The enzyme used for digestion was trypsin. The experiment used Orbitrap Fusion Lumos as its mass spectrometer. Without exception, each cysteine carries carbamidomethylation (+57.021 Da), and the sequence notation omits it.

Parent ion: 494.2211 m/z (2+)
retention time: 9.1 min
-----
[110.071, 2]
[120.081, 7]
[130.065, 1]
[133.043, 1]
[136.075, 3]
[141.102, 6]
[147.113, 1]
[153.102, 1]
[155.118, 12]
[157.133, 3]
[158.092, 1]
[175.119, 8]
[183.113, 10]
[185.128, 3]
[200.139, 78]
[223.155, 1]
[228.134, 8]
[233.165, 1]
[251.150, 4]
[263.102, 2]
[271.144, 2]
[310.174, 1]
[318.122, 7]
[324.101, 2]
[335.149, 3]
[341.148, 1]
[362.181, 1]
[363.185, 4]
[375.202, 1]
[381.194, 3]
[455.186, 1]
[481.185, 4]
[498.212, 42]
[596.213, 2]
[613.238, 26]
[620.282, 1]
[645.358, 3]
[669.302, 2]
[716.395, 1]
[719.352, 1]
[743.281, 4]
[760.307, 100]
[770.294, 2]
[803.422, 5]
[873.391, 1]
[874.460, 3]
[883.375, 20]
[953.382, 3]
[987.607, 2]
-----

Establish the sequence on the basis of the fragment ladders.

The precursor at m/z 494.2211, charge 2+, has a neutral mass of 986.428 Da.

The y series goes from the C-terminus, and its starting value is water plus a proton (19.018):
y1 175.119: +156.101 = R
y2 335.149: +160.030 = C(+57.02)
y3 498.212: +163.063 = Y
y4 613.238: +115.026 = D
y5 760.307: +147.069 = F
y6 873.391: +113.084 = L/I
Beyond the last y ion, up to the whole peptide (MH+): 114.04 = N

With a proton (1.007) as the starting point, the b ladder from the N-terminus reads:
b2 228.134: +227.127 = a mass that would fit A + R, or L/I + N, or Q + V
b3 375.202: +147.068 = F

The peptide assignment is NIFDYCR, for which the calculated mass is 986.428 Da. The ladders do not distinguish L from I.

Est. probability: 99%
Fragment ions: 175.119 (y1), 335.149 (y2), 498.212 (y3), 613.238 (y4), 760.307 (y5), 873.391 (y6), 228.134 (b2), 375.202 (b3), 158.092 (y1-NH3), 318.122 (y2-NH3), 481.185 (y3-NH3), 596.213 (y4-NH3), 743.281 (y5-NH3), 200.139 (a2), 263.102 (int FD), 324.101 (int YC), 120.081 (immonium F), 133.043 (immonium C(cam)), 136.075 (immonium Y)